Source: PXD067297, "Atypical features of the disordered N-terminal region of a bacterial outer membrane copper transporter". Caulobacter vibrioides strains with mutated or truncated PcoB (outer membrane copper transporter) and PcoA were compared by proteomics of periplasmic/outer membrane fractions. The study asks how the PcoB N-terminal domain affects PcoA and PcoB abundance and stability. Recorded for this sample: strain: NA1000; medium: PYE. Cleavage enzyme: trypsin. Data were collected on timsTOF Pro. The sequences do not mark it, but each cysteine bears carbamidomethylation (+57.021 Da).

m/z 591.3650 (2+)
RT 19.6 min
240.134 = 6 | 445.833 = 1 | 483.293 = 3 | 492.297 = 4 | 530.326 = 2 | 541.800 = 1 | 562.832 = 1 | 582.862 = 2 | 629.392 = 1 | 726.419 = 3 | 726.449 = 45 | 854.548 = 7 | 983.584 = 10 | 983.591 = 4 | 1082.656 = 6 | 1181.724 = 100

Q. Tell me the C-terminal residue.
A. Arginine (R).

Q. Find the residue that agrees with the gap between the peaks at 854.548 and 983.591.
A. Gap of 129.043 observed, consistent with residue mass 129.043 for glutamate (E).

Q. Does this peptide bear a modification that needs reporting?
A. Modifications to report: none.

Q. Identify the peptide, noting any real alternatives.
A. VVEKPVIIER 99%

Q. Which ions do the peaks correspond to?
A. 530.326 is y4, 629.392 is y5, 726.449 is y6, 854.548 is y7, 983.591 is y8, 492.297 is y8^2+, 1082.656 is y9, 483.293 is y8-H2O^2+, 582.862 is p-NH3^2+, 1181.724 is p

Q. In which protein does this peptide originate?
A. Articulin (CCNA_00711, A0A0H3C5D9), residues 79 to 88.

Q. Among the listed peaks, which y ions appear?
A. y4, y5, y6, y7, y8 and y9.